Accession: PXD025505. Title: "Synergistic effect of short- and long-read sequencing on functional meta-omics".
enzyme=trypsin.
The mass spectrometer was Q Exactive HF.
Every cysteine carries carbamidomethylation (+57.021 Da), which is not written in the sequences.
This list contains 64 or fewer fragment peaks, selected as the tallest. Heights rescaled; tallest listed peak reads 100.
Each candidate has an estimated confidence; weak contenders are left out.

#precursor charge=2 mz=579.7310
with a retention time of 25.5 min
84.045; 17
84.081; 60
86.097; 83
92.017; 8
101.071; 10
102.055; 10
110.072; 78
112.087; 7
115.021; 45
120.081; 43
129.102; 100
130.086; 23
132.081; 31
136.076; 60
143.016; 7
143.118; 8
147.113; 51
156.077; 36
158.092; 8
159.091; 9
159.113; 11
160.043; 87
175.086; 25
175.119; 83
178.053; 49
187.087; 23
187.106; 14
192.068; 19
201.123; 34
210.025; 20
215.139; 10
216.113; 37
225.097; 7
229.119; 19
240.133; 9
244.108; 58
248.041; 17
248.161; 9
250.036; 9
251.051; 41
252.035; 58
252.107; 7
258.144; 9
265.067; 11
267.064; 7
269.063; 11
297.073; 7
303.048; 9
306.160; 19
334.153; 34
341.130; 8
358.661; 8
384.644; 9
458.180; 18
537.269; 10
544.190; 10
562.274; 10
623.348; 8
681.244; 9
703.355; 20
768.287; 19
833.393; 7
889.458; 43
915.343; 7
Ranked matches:
  GWFSHNCNH, medium
Precursor neutral mass: 1157.447 Da
Annotated peaks: 110.072 -> immonium H | 120.081 -> immonium F | 156.077 -> y1 | 159.091 -> immonium W | 216.113 -> a2 | 244.108 -> b2 | 252.107 -> y2-H2O | 341.130 -> y5^2 | 384.644 -> y6^2 | 458.180 -> y7^2 | 544.190 -> y4 | 681.244 -> y5 | 768.287 -> y6 | 915.343 -> y7